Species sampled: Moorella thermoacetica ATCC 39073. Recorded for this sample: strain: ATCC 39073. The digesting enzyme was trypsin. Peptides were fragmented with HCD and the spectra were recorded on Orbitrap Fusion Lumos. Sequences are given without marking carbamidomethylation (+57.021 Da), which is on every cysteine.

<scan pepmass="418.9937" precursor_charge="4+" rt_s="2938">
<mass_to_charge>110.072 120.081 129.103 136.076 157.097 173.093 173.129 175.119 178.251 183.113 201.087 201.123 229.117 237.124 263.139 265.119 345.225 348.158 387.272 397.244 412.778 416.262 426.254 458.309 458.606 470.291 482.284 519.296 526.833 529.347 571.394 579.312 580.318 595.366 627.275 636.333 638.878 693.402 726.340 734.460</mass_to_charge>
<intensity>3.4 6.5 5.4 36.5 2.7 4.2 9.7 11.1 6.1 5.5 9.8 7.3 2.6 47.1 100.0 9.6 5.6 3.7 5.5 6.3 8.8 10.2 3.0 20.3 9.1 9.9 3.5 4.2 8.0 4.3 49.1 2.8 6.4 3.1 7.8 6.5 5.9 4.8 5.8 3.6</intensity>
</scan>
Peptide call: VEAPSHLDGILLRPR
Probability: 0.99
Other contenders: nothing close
Modifications: none
Elemental formula: C74H125N23O21
Calculated mass: 1671.9420 Da
Precursor error: +2.2 ppm
Share of listed intensity explained: 18%
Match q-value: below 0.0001
Neutral mass: 1671.946 Da
Peaks accounted for: 110.072 immonium H | 175.119 y1 | 201.123 a2 | 229.117 b2 | 397.244 y10^3 | 412.778 y7^2 | 426.254 y11^3 | 458.606 y12^3 | 470.291 y8^2 | 482.284 y13^3 | 526.833 y9^2 | 595.366 y10^2 | 638.878 y11^2
Probably co-isolated: TYLALVR (2+), giving 265.119 b2 | 387.272 y3 | 458.309 y4 | 571.394 y5 | 734.460 y6